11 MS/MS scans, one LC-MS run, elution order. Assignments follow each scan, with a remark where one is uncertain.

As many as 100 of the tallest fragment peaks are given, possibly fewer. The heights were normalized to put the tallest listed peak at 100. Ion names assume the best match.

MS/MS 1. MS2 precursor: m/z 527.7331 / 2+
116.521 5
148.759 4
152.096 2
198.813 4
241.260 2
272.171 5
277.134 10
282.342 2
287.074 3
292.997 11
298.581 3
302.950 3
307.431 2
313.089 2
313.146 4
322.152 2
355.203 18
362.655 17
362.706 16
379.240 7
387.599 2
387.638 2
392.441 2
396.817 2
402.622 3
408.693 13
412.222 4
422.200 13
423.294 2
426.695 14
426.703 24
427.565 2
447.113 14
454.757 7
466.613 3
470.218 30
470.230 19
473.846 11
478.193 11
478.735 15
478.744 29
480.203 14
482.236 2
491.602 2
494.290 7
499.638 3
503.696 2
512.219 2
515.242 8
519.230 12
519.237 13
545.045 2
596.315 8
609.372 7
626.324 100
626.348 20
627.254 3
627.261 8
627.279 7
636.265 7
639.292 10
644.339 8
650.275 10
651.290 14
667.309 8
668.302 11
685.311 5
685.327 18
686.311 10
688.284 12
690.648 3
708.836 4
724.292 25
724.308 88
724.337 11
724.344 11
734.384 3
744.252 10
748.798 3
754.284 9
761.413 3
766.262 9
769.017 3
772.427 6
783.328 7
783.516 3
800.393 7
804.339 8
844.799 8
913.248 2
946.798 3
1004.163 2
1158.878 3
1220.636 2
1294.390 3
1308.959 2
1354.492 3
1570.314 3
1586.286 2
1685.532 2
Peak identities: y2 +PR = 272.171, y5 +SST(ph) = 627.254, y6 +P = 724.308, y6++ = 362.655, y7++ +K = 426.703, y8++ +S = 470.218, b5 = 515.242, y3-H3PO4 = 355.203, y6-H3PO4 = 626.324, b3-H2O = 313.146, b7-H3PO4 = 685.311, b7-NH3 = 766.262, precursor-H3PO4++ = 478.744
Hits:
1. DSKPSST(ph)PR, medium, 80%
2. DSKPSS(ph)TPR, very low, 15%

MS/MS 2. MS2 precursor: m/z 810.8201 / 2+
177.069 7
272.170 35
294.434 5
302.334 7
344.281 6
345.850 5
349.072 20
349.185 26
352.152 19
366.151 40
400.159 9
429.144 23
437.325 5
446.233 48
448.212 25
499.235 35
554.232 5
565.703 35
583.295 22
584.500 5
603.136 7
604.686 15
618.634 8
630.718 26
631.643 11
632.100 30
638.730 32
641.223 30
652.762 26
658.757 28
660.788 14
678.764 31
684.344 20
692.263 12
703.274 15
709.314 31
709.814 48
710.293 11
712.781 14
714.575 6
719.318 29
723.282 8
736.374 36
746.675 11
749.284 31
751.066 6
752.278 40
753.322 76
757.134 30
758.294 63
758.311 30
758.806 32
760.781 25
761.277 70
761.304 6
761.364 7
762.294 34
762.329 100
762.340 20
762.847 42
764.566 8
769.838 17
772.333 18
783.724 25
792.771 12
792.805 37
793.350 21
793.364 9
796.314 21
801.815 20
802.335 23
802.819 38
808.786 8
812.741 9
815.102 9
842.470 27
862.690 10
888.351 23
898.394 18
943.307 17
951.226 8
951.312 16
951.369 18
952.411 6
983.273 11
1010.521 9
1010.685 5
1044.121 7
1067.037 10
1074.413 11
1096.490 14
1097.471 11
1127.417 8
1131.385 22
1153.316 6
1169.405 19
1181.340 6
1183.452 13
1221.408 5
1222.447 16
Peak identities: y3 +SSR = 349.185, y4 +P = 446.233, y5 +H = 583.295, y9 = 951.369, y14++ = 678.764, b3 +TYS = 352.152, b9-H2O = 796.314, precursor-H2O++ = 801.815
Hits:
1. TYSSSGSSGGS(ph)HPSSR, low, 50%
2. TYSSSGSS(ph)GGSHPSSR, very low, 30%
3. something unlisted, very low, 20%

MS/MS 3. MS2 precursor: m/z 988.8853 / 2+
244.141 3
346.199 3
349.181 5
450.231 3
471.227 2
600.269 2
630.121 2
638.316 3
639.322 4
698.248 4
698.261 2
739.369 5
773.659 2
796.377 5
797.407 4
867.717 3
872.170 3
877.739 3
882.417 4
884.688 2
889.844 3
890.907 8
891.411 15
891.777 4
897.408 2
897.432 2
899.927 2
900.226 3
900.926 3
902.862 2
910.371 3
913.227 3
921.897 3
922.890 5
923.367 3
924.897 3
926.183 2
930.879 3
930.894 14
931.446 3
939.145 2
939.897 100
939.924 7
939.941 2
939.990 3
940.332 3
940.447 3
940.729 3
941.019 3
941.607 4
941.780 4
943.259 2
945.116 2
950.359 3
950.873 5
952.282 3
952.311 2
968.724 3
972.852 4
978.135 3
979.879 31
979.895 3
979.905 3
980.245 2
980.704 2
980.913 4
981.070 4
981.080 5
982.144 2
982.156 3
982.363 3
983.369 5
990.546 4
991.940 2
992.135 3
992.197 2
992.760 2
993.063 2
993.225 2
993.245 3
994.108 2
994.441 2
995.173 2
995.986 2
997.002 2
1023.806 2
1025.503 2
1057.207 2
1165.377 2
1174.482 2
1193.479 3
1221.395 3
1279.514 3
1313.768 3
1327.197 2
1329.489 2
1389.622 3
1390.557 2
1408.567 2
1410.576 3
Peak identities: y3 +SSR = 349.181, y4 +T = 450.231, y6 +ST = 638.316, y7 +T = 739.369, y8 +G = 796.377, y9 +T = 897.432, y10 +Q = 1025.503, y12 +SS(ph) = 1279.514, y13 +E = 1408.567, b2 +SR = 244.141, b6 = 698.248, b8 +SS(ph) = 952.282, y11-H2O = 1174.482, y13-H2O = 1390.557, b5-H3PO4 = 471.227, b6-H3PO4 = 600.269, b9-H3PO4 = 982.363, b11-NH3 = 1221.395, precursor-H3PO4++ = 939.897, precursor-H2O++ = 979.879
Hits:
1. SRTGS(ph)ESS(ph)QTGTSTTSSR, very low, 25%
2. S(ph)RTGSESS(ph)QTGTSTTSSR, very low, 20%
3. S(ph)RTGSES(ph)SQTGTSTTSSR, very low, 15%
4. SRTGS(ph)ES(ph)SQTGTSTTSSR, very low, 15%
5. something unlisted, very low, 25%

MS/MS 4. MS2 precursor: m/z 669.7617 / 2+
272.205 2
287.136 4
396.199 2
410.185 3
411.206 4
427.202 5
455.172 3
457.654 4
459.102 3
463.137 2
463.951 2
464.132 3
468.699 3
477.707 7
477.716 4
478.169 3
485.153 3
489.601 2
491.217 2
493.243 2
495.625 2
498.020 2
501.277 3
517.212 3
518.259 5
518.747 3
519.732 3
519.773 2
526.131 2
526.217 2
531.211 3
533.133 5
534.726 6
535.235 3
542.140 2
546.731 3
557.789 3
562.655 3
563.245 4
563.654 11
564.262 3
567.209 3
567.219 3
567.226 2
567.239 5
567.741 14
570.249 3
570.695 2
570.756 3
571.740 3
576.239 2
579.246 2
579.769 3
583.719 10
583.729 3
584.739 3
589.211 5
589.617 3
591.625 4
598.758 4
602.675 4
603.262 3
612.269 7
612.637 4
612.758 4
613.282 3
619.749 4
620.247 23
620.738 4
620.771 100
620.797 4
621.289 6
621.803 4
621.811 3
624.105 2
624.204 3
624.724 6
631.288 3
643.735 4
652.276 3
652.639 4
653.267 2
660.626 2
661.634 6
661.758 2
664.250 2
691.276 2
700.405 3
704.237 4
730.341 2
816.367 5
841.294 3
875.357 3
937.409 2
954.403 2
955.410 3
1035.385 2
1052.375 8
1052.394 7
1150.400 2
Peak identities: y5 = 589.211, y6 +D = 704.237, y7 +H = 841.294, y8++ +N = 478.169, y9 +P = 1052.394, y10++ +N = 583.719, b3 +TAN = 287.136, y9-H3PO4 = 954.403, y9-H3PO4++ = 477.707, y10-H3PO4++ = 534.726, y11-H3PO4++ = 570.249, precursor-H3PO4++ = 620.771, y11-H3PO4++ isotope = 570.756, y9-H3PO4 isotope = 955.410
Hits:
1. TANPNHDMSGS(ph)K, low, 60%
2. TANPNHDMS(ph)GSK, low, 40%

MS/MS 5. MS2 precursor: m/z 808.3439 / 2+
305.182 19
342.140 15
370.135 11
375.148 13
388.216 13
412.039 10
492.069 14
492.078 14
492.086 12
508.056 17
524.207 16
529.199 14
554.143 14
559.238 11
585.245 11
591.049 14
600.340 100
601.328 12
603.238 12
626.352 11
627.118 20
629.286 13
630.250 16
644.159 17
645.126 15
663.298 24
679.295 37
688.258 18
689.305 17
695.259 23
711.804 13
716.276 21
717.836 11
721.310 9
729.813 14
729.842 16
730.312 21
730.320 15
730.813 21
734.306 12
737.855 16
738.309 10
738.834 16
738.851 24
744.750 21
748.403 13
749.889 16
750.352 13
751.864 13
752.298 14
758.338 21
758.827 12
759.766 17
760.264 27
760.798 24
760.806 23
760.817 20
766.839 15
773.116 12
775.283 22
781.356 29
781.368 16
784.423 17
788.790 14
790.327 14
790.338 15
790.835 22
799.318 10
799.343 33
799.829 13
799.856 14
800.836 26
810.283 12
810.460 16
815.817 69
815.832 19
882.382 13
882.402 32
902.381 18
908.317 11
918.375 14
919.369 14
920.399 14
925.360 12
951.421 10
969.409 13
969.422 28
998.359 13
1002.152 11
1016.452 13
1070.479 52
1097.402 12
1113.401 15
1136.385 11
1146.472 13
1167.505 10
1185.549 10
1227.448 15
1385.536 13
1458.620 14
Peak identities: y3 +SAK = 305.182, y6 +PPT = 600.340, y7 +T(ph) = 781.356, y8 +T = 882.402, y9 +S = 969.422, y10 +T = 1070.479, b4 = 375.148, b8 = 734.306, b11 +TT(ph)P = 1113.401, y4-H2O = 388.216, y8-H3PO4 = 784.423, y9-H2O = 951.421, y11-NH3 = 1167.505, b6-NH3 = 529.199, b8-H2O = 716.276, b10-H3PO4 = 918.375, b10-H2O = 998.359, precursor-H2O++ = 799.343, precursor-NH3++ = 799.829
Hits:
1. SATDGNTSTT(ph)PPTSAK, fairly high, 90%
2. SATDGNTST(ph)TPPTSAK, very low, 5%

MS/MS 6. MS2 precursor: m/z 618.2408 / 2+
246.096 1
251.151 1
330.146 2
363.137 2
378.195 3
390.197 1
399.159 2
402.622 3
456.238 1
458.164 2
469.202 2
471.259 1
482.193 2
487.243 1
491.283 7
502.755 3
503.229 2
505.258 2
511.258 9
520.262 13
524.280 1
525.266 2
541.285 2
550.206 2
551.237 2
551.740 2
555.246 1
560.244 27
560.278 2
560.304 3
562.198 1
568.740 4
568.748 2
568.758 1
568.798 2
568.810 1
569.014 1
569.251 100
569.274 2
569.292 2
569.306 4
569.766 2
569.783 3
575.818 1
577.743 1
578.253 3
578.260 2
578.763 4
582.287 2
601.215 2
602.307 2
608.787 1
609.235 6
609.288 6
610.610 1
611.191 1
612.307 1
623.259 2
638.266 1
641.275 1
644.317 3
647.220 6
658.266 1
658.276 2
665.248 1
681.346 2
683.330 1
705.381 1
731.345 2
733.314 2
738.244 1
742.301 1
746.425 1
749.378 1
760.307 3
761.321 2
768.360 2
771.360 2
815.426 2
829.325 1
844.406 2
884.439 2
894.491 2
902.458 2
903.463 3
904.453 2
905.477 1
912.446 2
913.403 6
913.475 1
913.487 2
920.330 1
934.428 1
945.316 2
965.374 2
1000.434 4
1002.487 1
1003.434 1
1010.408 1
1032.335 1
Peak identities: y4 = 378.195, y5 +L = 491.283, y6 +S(ph) = 658.276, b8 = 945.316, b9 +S = 1032.335, y6-H3PO4 = 560.304, y9-H3PO4 = 913.403, y10-H3PO4 = 1000.434, b6-H3PO4 = 647.220, b7-H3PO4 = 760.307, precursor-H3PO4++ = 569.251, precursor-H2O++ = 609.235
Hits:
1. HSSS(ph)VS(ph)LSSGK, low, 40%
2. HSS(ph)SVS(ph)LSSGK, low, 40%
3. HS(ph)SSVS(ph)LSSGK, very low, 15%

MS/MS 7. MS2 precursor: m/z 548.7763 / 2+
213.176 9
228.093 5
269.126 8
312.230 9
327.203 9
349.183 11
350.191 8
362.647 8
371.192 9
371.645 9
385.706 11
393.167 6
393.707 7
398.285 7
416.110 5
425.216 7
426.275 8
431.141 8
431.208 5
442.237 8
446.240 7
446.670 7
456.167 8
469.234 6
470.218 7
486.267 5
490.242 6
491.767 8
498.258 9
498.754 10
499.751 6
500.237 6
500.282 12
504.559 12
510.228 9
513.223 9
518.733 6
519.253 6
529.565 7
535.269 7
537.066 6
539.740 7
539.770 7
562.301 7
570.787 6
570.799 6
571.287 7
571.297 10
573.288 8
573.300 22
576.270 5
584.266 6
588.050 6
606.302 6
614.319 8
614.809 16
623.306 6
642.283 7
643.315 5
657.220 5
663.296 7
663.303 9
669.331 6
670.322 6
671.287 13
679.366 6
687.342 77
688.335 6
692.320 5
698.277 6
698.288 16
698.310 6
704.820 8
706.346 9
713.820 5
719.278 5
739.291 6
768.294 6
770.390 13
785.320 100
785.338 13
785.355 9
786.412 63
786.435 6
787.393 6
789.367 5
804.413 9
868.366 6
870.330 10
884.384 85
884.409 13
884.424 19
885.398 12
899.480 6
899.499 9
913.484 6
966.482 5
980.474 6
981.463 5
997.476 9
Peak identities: y6 = 671.287, y7 +N = 785.320, y7++ = 393.167, y8 +V = 884.384, y9 +L = 997.476, b3 +VLV = 312.230, b4 +N = 426.275, y5-H3PO4 = 486.267, y6-H3PO4 = 573.300, y7-H3PO4 = 687.342, y7-NH3 = 768.294, y8-H3PO4 = 786.412, y8-H3PO4++ = 393.707, y9-H3PO4 = 899.499, y9-H2O++ = 490.242, precursor-H2O++ = 539.770, internal LVN = 327.203
Hits:
1. VLVNSAS(ph)AQK, fairly high, 85%
2. VLVNS(ph)ASAQK, very low, 10%

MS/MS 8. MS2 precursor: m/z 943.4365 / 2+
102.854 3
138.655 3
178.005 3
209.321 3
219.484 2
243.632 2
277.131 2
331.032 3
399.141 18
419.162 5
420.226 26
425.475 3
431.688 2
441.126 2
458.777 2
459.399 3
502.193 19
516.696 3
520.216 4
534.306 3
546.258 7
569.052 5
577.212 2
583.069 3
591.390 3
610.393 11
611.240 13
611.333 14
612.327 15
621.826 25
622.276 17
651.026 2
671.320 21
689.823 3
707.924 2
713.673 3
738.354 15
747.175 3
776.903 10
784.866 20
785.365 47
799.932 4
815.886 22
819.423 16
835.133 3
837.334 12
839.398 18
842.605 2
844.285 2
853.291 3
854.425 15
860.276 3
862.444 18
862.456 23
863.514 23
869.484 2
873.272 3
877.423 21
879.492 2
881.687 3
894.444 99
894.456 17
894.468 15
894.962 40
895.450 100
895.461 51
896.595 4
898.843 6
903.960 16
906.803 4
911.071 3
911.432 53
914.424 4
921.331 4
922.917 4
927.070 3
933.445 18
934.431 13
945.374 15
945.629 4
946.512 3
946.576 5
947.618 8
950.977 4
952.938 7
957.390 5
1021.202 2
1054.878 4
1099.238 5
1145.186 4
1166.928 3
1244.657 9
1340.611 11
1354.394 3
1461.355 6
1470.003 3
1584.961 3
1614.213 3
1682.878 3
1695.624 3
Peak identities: y3 +S(ph)GR = 399.141, y11++ = 622.276, y12 +P = 1340.611, b4 = 546.258, b8 = 894.444, y7-H3PO4 = 738.354, y8-H3PO4 = 894.456, y12-H3PO4++ = 621.826, y15-H3PO4++ = 799.932, b7-H2O = 819.423, b8-NH3 = 877.423, precursor-CH4SO++ = 911.432, precursor-H2O++ = 934.431
Hits:
1. (ac)-M(ox)EVKPPPGRPQPDS(ph)GR, fairly high, 90%

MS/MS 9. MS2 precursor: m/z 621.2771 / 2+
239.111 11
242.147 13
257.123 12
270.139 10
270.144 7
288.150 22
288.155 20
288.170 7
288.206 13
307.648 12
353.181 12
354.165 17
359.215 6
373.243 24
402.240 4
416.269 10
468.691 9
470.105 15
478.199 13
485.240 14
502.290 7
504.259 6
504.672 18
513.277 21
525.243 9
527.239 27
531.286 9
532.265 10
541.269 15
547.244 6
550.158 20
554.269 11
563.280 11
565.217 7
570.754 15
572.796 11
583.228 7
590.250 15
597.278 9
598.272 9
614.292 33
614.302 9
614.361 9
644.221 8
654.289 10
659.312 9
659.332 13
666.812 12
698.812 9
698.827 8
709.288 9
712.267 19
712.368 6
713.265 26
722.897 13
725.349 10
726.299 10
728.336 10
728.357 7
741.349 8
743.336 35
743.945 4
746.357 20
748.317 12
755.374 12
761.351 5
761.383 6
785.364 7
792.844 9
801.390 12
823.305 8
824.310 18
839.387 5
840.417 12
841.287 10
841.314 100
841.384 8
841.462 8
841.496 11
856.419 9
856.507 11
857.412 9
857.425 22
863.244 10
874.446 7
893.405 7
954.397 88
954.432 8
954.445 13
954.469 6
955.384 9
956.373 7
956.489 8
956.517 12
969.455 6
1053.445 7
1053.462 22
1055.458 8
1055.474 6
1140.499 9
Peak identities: y5 = 583.228, y6 +E = 712.267, y7 +E = 841.314, y8 +L = 954.397, y9 +V = 1053.462, y9++ = 527.239, y10 +S = 1140.499, y10++ = 570.754, b3 +TSV = 288.155, b6 +LEE = 659.332, b7 +S = 746.357, y5-H3PO4 = 485.240, y5-H2O = 565.217, y6-H3PO4 = 614.292, y6-H3PO4++ = 307.648, y7-H3PO4 = 743.336, y7-H2O = 823.305, y8-H3PO4 = 856.419, y8-H2O++ = 468.691, b3-H2O = 270.144, b7-H2O = 728.336, b8-H2O = 785.364, b10-H3PO4 = 969.455
Hits:
1. TSVLEESGPS(ph)R, medium, 70%
2. TSVLEES(ph)GPSR, very low, 25%

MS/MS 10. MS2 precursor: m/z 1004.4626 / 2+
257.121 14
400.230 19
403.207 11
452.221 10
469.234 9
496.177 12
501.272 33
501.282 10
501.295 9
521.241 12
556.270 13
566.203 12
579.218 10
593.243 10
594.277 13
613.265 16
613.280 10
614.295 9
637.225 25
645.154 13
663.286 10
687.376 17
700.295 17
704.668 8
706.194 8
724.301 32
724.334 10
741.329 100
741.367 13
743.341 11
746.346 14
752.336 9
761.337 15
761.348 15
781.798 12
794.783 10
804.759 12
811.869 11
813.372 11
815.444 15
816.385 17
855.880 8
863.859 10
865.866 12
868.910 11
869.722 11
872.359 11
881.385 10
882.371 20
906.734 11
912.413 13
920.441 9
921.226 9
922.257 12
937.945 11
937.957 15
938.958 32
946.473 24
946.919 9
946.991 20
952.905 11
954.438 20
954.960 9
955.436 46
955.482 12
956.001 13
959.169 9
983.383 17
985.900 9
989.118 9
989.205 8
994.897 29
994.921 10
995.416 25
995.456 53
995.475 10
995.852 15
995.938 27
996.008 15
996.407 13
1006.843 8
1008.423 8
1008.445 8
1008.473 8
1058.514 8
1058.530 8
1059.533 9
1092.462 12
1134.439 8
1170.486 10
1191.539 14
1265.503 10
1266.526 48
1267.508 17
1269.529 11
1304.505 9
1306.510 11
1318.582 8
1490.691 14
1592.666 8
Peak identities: y3 +PQR = 400.230, y4 +T = 501.282, y7 +QSV = 815.444, y9 +NE = 1058.530, y13++ = 761.337, y14++ +T = 811.869, y13-H2O++ = 752.336, b6-NH3 = 637.225, precursor-H3PO4++ = 955.482, precursor-H2O++ = 995.456, y9 isotope = 1059.533
Hits:
1. QGSITS(ph)PQANEQSVTPQR, medium, 70%
2. QGSIT(ph)SPQANEQSVTPQR, very low, 20%

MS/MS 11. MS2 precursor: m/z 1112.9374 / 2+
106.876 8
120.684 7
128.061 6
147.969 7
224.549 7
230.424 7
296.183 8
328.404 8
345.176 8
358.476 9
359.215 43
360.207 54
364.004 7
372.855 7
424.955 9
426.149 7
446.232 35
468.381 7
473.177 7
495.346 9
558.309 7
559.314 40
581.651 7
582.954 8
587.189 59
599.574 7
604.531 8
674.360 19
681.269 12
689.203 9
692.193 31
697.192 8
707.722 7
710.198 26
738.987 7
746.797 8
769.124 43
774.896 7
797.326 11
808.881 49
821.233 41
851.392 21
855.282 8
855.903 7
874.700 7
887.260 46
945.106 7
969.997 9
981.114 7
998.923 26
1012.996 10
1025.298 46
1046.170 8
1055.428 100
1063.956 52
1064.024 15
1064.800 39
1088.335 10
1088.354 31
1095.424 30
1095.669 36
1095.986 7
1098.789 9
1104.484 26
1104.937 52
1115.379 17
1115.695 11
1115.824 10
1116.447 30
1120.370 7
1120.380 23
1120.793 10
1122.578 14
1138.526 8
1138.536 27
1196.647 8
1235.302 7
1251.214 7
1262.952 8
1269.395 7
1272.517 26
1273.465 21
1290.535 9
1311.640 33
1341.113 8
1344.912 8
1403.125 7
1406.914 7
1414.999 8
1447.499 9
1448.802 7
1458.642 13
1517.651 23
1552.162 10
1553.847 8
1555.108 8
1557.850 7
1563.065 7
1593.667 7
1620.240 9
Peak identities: y4 = 446.232, y5 +L = 559.314, y13 = 1458.642, b6 = 710.198, b10 = 1088.354, b6-H2O = 692.193, b8-NH3 = 821.233, precursor-H3PO4++ = 1063.956
Hits:
1. QDDS(ph)PSGASYGQDYDLSPSR, medium, 80%
2. QDDSPS(ph)GASYGQDYDLSPSR, very low, 5%

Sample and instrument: Species sampled: Homo sapiens. The digestion used trypsin.